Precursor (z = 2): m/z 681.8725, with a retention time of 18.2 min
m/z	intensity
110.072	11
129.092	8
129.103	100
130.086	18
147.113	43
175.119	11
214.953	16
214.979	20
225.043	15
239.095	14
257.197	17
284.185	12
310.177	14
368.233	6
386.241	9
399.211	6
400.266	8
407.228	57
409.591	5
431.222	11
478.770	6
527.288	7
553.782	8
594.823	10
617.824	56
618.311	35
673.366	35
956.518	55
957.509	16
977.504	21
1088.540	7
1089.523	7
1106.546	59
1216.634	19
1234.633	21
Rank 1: KKEGERVEPYK
Match confidence: very strong
Elemental formula: C60H99N17O19; Precursor error: +0.1 ppm; Matched intensity: 78%; Cleavages seen: 6 of 10; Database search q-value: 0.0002; Protein match: ATP-dependent RNA helicase A (Dhx9, O70133); Organism: Mus musculus; Order taken from the database: G4-E8
Peak identities: {"129.103": "y1-H2O", "130.086": "y1-NH3", "147.113": "y1", "257.197": "b2", "310.177": "y2", "368.233": "b3-H2O", "386.241": "b3", "407.228": "y3", "527.288": "b9++", "553.782": "y9++", "617.824": "y10++", "618.311": "y5-NH3", "673.366": "parent-NH3++", "956.518": "b8", "977.504": "y8", "1088.540": "y9-H2O", "1089.523": "y9-NH3", "1106.546": "y9", "1216.634": "b10", "1234.633": "y10"}

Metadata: Sample source (organism): Mus musculus. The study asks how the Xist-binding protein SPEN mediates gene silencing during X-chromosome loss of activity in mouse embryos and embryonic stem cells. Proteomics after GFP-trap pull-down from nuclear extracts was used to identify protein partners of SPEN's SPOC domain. Conditions of this sample: material: nuclear extract; extract: GFP-trap immunoprecipitate. The sample was digested using trypsin. Tandem mass spectra were obtained on Q Exactive HF-X by means of HCD fragmentation.